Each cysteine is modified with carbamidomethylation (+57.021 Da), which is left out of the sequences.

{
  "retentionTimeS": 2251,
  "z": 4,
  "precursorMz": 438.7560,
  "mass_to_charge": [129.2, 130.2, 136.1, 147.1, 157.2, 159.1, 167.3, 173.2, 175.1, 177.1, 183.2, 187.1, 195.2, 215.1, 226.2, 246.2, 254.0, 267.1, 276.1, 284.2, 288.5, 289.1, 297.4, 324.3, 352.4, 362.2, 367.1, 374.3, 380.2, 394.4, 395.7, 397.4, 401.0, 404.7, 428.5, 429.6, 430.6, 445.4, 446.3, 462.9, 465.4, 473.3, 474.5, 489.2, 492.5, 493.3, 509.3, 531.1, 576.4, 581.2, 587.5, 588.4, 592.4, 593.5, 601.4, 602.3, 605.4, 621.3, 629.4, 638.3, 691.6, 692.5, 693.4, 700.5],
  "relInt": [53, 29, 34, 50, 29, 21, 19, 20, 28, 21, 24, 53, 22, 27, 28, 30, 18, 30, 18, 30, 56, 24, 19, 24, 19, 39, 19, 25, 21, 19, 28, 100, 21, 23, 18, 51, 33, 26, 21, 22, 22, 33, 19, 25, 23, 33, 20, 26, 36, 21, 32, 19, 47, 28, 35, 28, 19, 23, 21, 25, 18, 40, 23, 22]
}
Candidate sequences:
1. KIHVDVDASSINKVVK (prob. 99%)
Mods: none
Formula: C77H134N22O24
Backbone bonds with an ion: 8 of 15
Precursor neutral mass: 1750.995 Da
Residues whose order the peaks leave open: K1-D5, D7-S9, K13-V14
Annotated peaks:
- 147.1: y1
- 246.2: y2
- 473.3: y4
- 587.5: y5
- 700.5: y6
- 394.4: y7++
- 531.1: y10++
- 297.4: b5++
- 692.5: b6
- 129.2: y1-H2O
- 362.2: b3-NH3
- 576.4: b5-NH3
- 693.4: b6 isotope

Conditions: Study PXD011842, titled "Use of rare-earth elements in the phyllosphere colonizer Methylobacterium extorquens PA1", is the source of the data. The sample was taken from Methylorubrum extorquens PA1. The sample: strain: PA1; material: bacterial cells. The digestion used trypsin. Instrument: Orbitrap Fusion, HCD. Fragment masses are of low resolution, good to about 0.5 m/z.